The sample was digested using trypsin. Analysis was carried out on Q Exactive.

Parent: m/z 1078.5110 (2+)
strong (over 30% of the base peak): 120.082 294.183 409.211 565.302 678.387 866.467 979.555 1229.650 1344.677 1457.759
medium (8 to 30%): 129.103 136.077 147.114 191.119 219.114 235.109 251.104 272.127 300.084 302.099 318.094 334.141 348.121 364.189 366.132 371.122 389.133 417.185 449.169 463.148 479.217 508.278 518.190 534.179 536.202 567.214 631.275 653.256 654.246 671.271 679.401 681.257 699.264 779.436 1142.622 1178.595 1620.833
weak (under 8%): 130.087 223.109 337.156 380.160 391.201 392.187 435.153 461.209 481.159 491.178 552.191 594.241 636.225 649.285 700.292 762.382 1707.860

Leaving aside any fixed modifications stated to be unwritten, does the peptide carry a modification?
Negative.

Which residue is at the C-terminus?
Lysine (K).

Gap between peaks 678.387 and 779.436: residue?
The gap comes to 101.049. The residue that fits is threonine (T), residue mass 101.048.

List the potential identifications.
1. FADDSYLDSYISTIGVDFK 0.99

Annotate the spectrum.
[(565.302, "y5"), (866.467, "y8"), (120.082, "Imm-F"), (294.183, "y2"), (1344.677, "y12"), (409.211, "y3"), (979.555, "y9"), (1229.650, "y11"), (1457.759, "y13"), (678.387, "y6"), (219.114, "b2"), (191.119, "a2"), (334.141, "b3"), (779.436, "y7"), (136.077, "Imm-Y"), (449.169, "b4"), (348.121, "internal DSY-H2O"), (1142.622, "y10"), (318.094, "internal DDS"), (366.132, "internal DSY"), (479.217, "internal DSYL"), (147.114, "y1"), (536.202, "b5"), (129.103, "y1-H2O"), (300.084, "internal DDS-H2O"), (681.257, "b6-H2O"), (508.278, "y4"), (518.190, "b5-H2O"), (251.104, "internal SY"), (1620.833, "y14"), (272.127, "internal GVD"), (699.264, "b6"), (364.189, "internal SYL"), (671.271, "a6"), (302.099, "internal ADD"), (389.133, "internal ADDS"), (391.201, "y3-H2O"), (130.087, "y1-NH3"), (392.187, "y3-NH3"), (223.109, "internal SY-CO"), (481.159, "internal DDSY"), (1707.860, "y15")]

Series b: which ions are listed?
b2, b3, b4, b5 and b6.

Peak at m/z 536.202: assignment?
The peak at m/z 536.202 comes from b5, that is, the first 5 residues (FADDS), charge 1+.

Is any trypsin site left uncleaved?
No.